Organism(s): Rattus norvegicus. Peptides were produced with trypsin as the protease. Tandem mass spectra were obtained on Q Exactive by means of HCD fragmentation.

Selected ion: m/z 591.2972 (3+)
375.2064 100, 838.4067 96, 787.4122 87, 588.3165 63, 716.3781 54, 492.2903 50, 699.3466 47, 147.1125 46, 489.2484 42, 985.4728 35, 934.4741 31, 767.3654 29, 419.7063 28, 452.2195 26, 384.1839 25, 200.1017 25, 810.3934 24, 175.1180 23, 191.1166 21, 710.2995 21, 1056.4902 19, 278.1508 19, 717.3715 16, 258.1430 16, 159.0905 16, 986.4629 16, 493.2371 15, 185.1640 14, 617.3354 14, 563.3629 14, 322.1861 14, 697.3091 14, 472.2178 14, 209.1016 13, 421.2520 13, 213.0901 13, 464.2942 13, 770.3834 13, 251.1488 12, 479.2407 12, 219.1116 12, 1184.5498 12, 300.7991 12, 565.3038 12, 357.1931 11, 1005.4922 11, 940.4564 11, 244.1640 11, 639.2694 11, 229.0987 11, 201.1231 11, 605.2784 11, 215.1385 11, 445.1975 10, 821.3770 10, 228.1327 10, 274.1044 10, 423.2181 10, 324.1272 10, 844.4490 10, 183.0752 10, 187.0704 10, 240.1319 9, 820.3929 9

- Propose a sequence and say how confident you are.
  KGEHLSDAFAQVNPMK 99%

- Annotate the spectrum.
  147.1125 y1
187.0704 int GE
191.1166 int AF-28
200.1017 int AQ
201.1231 int LS
219.1116 int AF
228.1327 int QV
229.0987 int PM
251.1488 int HL
274.1044 int SDA
278.1508 y2
324.1272 int GEH
357.1931 y3-18
375.2064 y3
384.1839 b7^2+
419.7063 b8^2+
452.2195 b4
472.2178 y4-17
489.2484 y4
493.2371 b9^2+
565.3038 b5
588.3165 y5
699.3466 b13^2+
716.3781 y6
767.3654 b7
770.3834 y7-17
787.4122 y7
820.3929 b8-18
821.3770 b8-17
838.4067 b8
934.4741 y8
985.4728 b9
1056.4902 b10
1184.5498 b11

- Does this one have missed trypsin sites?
  Uncut after K1; total 1.

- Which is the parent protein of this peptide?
  Glutathione S-transferase theta-1 (Gstt1, Q01579), residues 37 to 52.

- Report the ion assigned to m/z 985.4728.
  m/z 985.4728 is due to b9, that is, the first 9 residues (KGEHLSDAF), charge 1+.